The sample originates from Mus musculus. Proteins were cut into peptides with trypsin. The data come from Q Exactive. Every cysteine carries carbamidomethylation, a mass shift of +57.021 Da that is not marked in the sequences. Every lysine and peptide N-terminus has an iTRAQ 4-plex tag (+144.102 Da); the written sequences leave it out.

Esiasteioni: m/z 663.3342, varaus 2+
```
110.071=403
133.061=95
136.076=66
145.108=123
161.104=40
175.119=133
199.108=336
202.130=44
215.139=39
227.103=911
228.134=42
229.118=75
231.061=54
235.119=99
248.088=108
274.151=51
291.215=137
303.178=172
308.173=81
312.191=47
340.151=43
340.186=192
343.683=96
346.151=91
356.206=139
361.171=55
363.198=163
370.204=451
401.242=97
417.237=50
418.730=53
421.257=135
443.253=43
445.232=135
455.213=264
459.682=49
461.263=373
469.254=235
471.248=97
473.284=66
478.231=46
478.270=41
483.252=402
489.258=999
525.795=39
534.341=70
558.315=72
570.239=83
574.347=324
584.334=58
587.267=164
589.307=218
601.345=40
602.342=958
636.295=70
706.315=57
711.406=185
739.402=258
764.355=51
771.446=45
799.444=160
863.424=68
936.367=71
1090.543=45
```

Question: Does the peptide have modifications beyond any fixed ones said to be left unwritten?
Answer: No reportable modification.

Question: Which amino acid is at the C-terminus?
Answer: The residue is asparagine (N).

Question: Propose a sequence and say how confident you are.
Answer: GTWIHPEIDN, 99%

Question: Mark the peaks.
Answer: 489.258 (b3), 602.342 (b4), 227.103 (PE internal), 370.204 (b5 2+), 110.071 (imm. H), 483.252 (b7 2+), 461.263 (a3), 199.108 (PE-CO internal), 574.347 (a4), 455.213 (PEID internal), 739.402 (b5), 340.186 (PEI internal), 711.406 (a5), 303.178 (b2), 587.267 (y5), 145.108 (cleaved tag), 248.088 (y2), 235.119 (HP internal), 471.248 (b3-H2O), 133.061 (y1), 570.239 (y5-NH3), 229.118 (ID internal), 584.334 (b4-H2O), 706.315 (y6-H2O), 361.171 (y3), 231.061 (y2-NH3), 418.730 (b6 2+), 202.130 (b1)